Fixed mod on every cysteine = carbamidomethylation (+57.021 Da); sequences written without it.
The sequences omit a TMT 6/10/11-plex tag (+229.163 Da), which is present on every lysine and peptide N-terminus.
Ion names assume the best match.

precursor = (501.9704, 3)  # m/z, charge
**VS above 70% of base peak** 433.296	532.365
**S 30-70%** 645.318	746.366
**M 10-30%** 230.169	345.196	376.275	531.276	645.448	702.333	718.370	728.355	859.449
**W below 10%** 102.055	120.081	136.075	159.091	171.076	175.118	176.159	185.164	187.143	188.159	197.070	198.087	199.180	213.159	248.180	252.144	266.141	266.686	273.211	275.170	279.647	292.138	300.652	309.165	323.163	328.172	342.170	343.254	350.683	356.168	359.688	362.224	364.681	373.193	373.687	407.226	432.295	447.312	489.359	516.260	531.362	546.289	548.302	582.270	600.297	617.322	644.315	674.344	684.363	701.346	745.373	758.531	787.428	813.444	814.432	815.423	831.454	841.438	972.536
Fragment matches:
- 376.275: y1 +K
- 433.296: y2 +G
- 532.365: y3 +V
- 266.686: y3^2
- 645.448: y4 +I
- 758.531: y5 +L
- 345.196: b1 +D
- 531.276: b2 +W
- 645.318: b3 +N
- 746.366: b4 +T
- 859.449: b5 +L
- 972.536: b6 +I
- 728.355: b4-H2O
- 841.438: b5-H2O
- 617.322: a3
- 718.370: a4
- 831.454: a5
- 185.164: internal IV-CO
- 213.159: internal IV
- 159.091: imm. W
- 230.169: tag ion
Sequence: DWNTLIVGK 0.99
Mass error: +2.1 ppm | Cleavages seen: 8 of 8 | Source protein: Protein arginine N-methyltransferase 5 (PRMT5, O14744) | Position in protein: 77-85 | Protein's organism: Homo sapiens | Observed mass: 1502.889 Da | Stretches of unproven order: none

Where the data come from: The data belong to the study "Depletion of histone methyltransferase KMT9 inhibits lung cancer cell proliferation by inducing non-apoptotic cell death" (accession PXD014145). The biological source of the sample is Homo sapiens. Sample details: strain: A549; material: cells; time: 3 days after transfection; medium: DMEM with 10% fetal calf serum; mixed conditions: siControl and siKMT9alpha knock-down, 4 replicates each. The protease used was trypsin. The instrument in this experiment was Q Exactive; ions were fragmented by HCD.